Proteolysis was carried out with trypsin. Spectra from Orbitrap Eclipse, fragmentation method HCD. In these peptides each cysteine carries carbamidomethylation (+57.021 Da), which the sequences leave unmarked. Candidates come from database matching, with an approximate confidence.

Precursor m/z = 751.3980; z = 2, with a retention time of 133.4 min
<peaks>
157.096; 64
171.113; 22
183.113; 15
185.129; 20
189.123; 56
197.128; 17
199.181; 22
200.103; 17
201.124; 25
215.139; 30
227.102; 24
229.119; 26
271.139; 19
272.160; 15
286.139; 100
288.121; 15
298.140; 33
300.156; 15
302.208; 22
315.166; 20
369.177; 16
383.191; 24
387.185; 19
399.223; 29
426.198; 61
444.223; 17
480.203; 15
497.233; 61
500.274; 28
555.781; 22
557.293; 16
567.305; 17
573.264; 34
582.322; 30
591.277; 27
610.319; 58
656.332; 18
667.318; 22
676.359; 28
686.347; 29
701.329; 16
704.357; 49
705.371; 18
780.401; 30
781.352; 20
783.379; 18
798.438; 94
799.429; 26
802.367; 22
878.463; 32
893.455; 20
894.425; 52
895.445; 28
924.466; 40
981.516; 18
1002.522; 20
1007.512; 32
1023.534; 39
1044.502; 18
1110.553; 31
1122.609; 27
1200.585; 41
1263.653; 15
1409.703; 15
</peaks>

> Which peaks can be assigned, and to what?
189.12  y2 +GL
302.21  y3 +L
798.44  y8
1002.52  y10 +GF
157.10  b2 +GV
286.14  b3 +E
399.22  b4 +I
500.27  b5 +T
557.29  b6 +G
704.36  b7 +F
1200.59  b12
171.11  y2-H2O
686.35  b7-H2O
271.14  int(AQA)
272.16  int(ITG)
298.14  int(PEA)
426.20  int(PEAQ)
497.23  int(PEAQA)
610.32  int(PEAQAL)

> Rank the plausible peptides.
GVEITGFPEAQALGL [0.99]